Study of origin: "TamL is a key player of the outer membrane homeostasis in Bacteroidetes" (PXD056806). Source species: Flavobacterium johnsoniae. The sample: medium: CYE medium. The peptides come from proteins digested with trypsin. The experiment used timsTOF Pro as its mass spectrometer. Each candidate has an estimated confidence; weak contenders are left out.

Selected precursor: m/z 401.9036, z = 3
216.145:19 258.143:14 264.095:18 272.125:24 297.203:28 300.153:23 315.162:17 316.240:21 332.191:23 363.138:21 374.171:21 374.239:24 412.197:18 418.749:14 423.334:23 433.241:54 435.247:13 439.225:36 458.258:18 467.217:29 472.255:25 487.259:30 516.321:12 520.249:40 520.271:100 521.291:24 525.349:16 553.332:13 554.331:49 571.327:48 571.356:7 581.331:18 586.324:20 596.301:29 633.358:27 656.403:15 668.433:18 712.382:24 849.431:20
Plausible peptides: {"IKITDLSTGQK": "99%"}
Modifications: none
Elemental formula: C52H94N14O18
Monoisotopic mass: 1202.6871 Da
Precursor mass error: +1.6 ppm
Share of listed intensity explained: 29%
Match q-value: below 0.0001
Taxon: Flavobacterium johnsoniae
Residues the ladder does not order: I1-I3, T4-D5, G9-K11
Ion assignments: y3 +GQK (332.191) | y4 +T (433.241) | y5 +S (520.271) | y6 +L (633.358) | y8 +TD (849.431) | b5 (571.356) | y2-NH3 (258.143) | y3-NH3 (315.162) | b5-H2O (553.332) | internal-KITD (458.258)